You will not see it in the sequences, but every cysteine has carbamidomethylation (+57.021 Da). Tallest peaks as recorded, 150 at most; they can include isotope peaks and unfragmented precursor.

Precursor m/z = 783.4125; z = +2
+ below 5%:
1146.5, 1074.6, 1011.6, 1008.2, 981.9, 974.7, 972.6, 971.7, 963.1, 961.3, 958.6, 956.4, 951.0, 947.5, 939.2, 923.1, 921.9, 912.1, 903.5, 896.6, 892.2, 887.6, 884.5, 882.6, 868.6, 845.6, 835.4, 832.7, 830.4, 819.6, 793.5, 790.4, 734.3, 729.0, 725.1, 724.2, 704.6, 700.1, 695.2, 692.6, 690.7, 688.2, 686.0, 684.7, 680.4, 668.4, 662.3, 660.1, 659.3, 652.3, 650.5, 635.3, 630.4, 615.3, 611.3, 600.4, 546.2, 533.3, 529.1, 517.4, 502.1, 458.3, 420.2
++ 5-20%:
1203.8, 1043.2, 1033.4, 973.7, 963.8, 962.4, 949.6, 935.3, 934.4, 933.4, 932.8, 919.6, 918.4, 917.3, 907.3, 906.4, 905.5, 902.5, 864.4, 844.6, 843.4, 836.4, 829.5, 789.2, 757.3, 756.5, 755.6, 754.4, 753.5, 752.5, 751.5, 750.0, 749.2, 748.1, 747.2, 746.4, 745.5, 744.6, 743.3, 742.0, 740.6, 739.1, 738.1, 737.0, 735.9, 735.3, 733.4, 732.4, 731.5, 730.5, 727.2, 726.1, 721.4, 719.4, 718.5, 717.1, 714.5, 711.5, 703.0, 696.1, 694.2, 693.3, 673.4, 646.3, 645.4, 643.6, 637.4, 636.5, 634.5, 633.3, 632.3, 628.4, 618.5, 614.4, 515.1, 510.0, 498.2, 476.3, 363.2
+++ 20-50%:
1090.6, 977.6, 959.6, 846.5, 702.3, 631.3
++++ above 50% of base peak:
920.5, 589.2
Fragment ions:
589.2  y5
702.3  y6
920.5  y8
1033.4  y9
1090.6  y10
476.3  b5
533.3  b6
646.3  b7
864.4  b9
977.6  b10
1074.6  b11
458.3  b5-H2O
628.4  b7-H2O
846.5  b9-H2O
959.6  b10-H2O
363.2  y3 or b4
Putative peptide: SFGAIGIFAIPEMGR (0.99)
Mods: none
Elemental formula: C72H112N18O19S
Theoretical neutral mass: 1564.8072 Da
Explained intensity: 35%
Observed mass: 1564.810 Da

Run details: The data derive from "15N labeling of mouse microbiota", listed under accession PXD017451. Sample details: organism: Mus musculus gut microbiota; material: stool; treatment: 15N-labelled diet; mixture: labelled sample plus unlabelled day 0 reference. For digestion, trypsin was used. How were the spectra acquired? On LTQ Orbitrap Elite, using CID. Fragment m/z values are accurate only to about 0.5.